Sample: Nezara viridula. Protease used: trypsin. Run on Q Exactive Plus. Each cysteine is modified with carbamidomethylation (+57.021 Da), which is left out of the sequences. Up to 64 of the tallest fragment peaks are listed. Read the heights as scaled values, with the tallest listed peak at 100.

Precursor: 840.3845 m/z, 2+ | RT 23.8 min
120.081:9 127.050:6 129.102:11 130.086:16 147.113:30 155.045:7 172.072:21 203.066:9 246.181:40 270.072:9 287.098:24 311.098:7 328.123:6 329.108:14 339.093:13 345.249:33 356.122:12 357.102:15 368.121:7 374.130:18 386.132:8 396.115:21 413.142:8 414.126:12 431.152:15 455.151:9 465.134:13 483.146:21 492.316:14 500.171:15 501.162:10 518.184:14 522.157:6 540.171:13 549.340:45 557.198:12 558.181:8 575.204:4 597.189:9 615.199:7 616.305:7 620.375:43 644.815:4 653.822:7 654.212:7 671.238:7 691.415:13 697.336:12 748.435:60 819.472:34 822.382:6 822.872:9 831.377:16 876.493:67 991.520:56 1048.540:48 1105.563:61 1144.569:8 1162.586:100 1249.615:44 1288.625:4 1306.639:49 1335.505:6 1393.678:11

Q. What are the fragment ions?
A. 120.081: imm(F), 129.102: y1-H2O, 130.086: y1-NH3, 147.113: y1, 155.045: b2-NH3, 172.072: b2, 203.066: int DS, 246.181: y2, 270.072: b3-NH3, 287.098: b3, 345.249: y3, 356.122: b4-H2O, 357.102: b4-NH3, 374.130: b4, 413.142: b5-H2O, 414.126: b5-NH3, 431.152: b5, 492.316: y4, 500.171: b6-H2O, 501.162: b6-NH3, 518.184: b6, 549.340: y5, 557.198: b7-H2O, 558.181: b7-NH3, 575.204: b7, 615.199: b8-NH3, 616.305: y15-H2O^2, 620.375: y6, 644.815: y16-H2O^2, 653.822: y16^2, 671.238: b9-H2O, 691.415: y7, 697.336: y17^2, 748.435: y8, 819.472: y9, 831.377: p-H2O^2, 876.493: y10, 991.520: y11, 1048.540: y12, 1105.563: y13, 1162.586: y14, 1249.615: y15, 1288.625: y16-H2O, 1306.639: y16, 1393.678: y17

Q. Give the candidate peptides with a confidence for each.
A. GNDSGSGGGN(+0.98)GAGAAGFVVK
Probability: 0.99

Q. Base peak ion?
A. The m/z 1162.586 peak is y14, meaning the last 14 residues (GGGNGAGAAGFVVK), charge 1+.

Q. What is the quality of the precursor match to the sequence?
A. Referenced to the computed m/z of 840.3846, the error is -0.1 ppm.

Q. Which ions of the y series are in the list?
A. y1, y2, y3, y4, y5, y6, y7, y8, y9, y10, y11, y12, y13, y14, y15, y16 and y17.

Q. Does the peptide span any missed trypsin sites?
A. The peptide contains none.